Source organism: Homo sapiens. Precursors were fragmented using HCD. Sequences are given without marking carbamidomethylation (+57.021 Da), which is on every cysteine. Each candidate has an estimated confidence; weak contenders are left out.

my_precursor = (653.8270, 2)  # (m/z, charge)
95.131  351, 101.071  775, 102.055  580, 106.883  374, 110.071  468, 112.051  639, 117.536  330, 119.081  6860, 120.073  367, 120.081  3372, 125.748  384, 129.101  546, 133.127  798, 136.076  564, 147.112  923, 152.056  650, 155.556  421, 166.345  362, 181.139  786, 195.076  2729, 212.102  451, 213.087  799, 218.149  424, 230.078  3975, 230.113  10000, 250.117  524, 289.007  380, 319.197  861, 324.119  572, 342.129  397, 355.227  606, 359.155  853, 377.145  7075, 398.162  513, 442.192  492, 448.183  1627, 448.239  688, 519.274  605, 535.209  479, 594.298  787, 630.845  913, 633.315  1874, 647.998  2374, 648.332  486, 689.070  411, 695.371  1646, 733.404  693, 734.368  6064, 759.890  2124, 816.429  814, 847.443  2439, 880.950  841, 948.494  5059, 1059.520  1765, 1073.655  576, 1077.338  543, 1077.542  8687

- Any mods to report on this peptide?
  No, none to report.

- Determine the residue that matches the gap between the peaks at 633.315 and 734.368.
  The spacing of 101.053 matches threonine (T), whose residue mass is 101.048.

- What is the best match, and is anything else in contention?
  TQETITNAETAK, near certain

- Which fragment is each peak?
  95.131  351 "unknown", 101.071  775 "immonium Q", 102.055  580 "immonium E", 106.883  374 "unknown", 110.071  468 "unknown", 112.051  639 "unknown", 117.536  330 "unknown", 119.081  6860 "unknown", 120.073  367 "unknown", 120.081  3372 "unknown", 125.748  384 "unknown", 129.101  546 "y1-H2O", 133.127  798 "unknown", 136.076  564 "unknown", 147.112  923 "y1", 152.056  650 "unknown", 155.556  421 "unknown", 166.345  362 "unknown", 181.139  786 "unknown", 195.076  2729 "unknown", 212.102  451 "b2-H2O", 213.087  799 "b2-NH3", 218.149  424 "y2", 230.078  3975 "unknown", 230.113  10000 "b2", 250.117  524 "unknown", 289.007  380 "unknown", 319.197  861 "y3", 324.119  572 "unknown", 342.129  397 "b3-NH3", 355.227  606 "unknown", 359.155  853 "b3", 377.145  7075 "unknown", 398.162  513 "unknown", 442.192  492 "b4-H2O", 448.183  1627 "unknown", 448.239  688 "y4", 519.274  605 "y5", 535.209  479 "unknown", 594.298  787 "y11-H2O++", 630.845  913 "unknown", 633.315  1874 "y6", 647.998  2374 "unknown", 648.332  486 "unknown", 689.070  411 "unknown", 695.371  1646 "unknown", 733.404  693 "unknown", 734.368  6064 "y7", 759.890  2124 "unknown", 816.429  814 "unknown", 847.443  2439 "y8", 880.950  841 "unknown", 948.494  5059 "y9", 1059.520  1765 "y10-H2O", 1073.655  576 "unknown", 1077.338  543 "unknown", 1077.542  8687 "y10"

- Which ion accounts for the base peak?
  The annotation at m/z 230.113 is b2, which stands for the first 2 residues (TQ), charge 1+.

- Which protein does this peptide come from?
  Glucose-6-phosphate isomerase (GPI, P06744), residues 215 to 226.